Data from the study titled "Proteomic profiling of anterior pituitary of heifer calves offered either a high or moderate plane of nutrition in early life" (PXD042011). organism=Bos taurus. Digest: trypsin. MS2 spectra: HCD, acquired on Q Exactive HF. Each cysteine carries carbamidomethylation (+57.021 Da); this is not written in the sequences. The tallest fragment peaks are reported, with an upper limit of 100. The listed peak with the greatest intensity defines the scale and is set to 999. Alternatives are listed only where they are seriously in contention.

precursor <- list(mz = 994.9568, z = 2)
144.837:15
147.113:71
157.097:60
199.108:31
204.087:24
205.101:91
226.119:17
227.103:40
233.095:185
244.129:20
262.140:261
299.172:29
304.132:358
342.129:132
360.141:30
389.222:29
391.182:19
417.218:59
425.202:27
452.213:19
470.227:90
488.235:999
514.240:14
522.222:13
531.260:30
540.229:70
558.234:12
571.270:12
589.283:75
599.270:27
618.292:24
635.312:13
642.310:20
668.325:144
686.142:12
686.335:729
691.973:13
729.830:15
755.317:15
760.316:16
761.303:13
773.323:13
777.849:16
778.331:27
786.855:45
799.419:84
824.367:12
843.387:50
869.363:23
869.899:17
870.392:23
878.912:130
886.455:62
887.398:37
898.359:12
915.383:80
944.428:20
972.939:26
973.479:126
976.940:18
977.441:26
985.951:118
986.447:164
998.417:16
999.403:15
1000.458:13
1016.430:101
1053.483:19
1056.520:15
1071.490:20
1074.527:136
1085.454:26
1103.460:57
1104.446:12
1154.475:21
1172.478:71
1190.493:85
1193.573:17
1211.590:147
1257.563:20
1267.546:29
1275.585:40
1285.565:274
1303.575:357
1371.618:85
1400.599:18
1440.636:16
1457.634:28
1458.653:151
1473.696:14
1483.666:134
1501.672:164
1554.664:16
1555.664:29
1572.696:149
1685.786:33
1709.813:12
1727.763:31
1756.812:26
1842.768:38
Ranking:
#1 TMALNSCHTSSLPTPEDK - secure, 99%
Calculated mass: 1987.8979 Da | Intensity explained: 90% | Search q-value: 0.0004 | Measured neutral mass: 1987.899 Da | Cleavage: one end was not made by the enzyme
Peaks accounted for:
- 147.113: y1
- 199.108: internal PT
- 205.101: a2
- 227.103: internal PE
- 233.095: b2
- 244.129: y2-H2O
- 262.140: y2
- 299.172: internal ALN
- 304.132: b3
- 342.129: internal PED
- 389.222: a4
- 391.182: y3
- 417.218: b4
- 425.202: internal PTPE
- 470.227: y4-H2O
- 488.235: y4
- 531.260: b5
- 540.229: internal PTPED
- 571.270: y5-H2O
- 589.283: y5
- 618.292: b6
- 668.325: y6-H2O
- 686.335: y6
- 729.830: y13^2
- 760.316: b7-H2O
- 777.849: y14-H2O^2
- 786.855: y14^2
- 799.419: y7
- 843.387: y15^2
- 869.899: y16-H2O^2
- 870.392: y16-NH3^2
- 878.912: y16^2
- 886.455: y8
- 898.359: b8-NH3
- 915.383: b8
- 944.428: y17^2
- 973.479: y9
- 985.951: parent-H2O^2
- 986.447: parent-NH3^2
- 998.417: b9-H2O
- 999.403: b9-NH3
- 1016.430: b9
- 1056.520: y10-H2O
- 1074.527: y10
- 1085.454: b10-H2O
- 1103.460: b10
- 1172.478: b11-H2O
- 1190.493: b11
- 1193.573: y11-H2O
- 1211.590: y11
- 1275.585: a12
- 1285.565: b12-H2O
- 1303.575: b12
- 1371.618: y12
- 1440.636: y13-H2O
- 1458.653: y13
- 1483.666: b14-H2O
- 1501.672: b14
- 1555.664: y14-NH3
- 1572.696: y14
- 1685.786: y15
- 1727.763: b16
- 1756.812: y16